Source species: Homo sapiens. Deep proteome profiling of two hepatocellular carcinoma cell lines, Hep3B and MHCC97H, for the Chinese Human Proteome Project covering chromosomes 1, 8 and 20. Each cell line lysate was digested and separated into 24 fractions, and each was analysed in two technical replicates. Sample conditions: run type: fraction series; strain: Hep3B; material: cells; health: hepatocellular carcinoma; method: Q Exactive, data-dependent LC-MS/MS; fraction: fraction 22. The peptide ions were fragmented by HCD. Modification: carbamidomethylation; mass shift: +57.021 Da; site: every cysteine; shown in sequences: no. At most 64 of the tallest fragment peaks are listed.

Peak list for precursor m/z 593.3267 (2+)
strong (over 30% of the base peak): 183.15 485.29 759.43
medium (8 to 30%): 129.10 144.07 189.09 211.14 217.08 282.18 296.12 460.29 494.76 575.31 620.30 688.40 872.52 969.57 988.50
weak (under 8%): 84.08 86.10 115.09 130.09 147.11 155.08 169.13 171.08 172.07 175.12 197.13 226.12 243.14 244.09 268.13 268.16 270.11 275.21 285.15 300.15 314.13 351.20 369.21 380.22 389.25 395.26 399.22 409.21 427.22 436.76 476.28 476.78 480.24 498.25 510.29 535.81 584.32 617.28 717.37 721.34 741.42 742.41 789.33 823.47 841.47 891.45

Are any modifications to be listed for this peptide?
Nope.

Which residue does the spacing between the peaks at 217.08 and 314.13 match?
The residue matching the gap of 97.05 is proline (P), residue mass 97.05.

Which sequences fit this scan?
  DTPLALDANKK [99%]

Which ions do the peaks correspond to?
- y9++, 485.29
- y7, 759.43
- int. PL-CO, 183.15
- a2, 189.09
- y9, 969.57
- int. PL, 211.14
- y6, 688.40
- y8, 872.52
- int. PLA, 282.18
- b2, 217.08
- y5, 575.31
- y4, 460.29
- b3-H2O, 296.12
- y1-H2O, 129.10
- y1, 147.11
- imm(L/I), 86.10
- b3, 314.13
- p-H2O++, 584.32
- int. PLALD, 510.29
- y10++, 535.81
- imm(K-NH3), 84.08
- y8++, 436.76
- b4, 427.22
- y2, 275.21
- b5, 498.25
- y9-H2O++, 476.28
- y7-NH3, 742.41
- y3, 389.25
- int. NK, 243.14
- int. PLAL, 395.26
- b5-H2O, 480.24
- y1-NH3, 130.09
- a4, 399.22
- b4-H2O, 409.21
- int. ALD, 300.15
- y7-H2O, 741.42
- y7++, 380.22

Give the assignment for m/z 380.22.
The ion observed at m/z 380.22 is y7++. It represents the last 7 residues (ALDANKK), charge 2+.

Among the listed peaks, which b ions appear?
b2, b3, b4 and b5.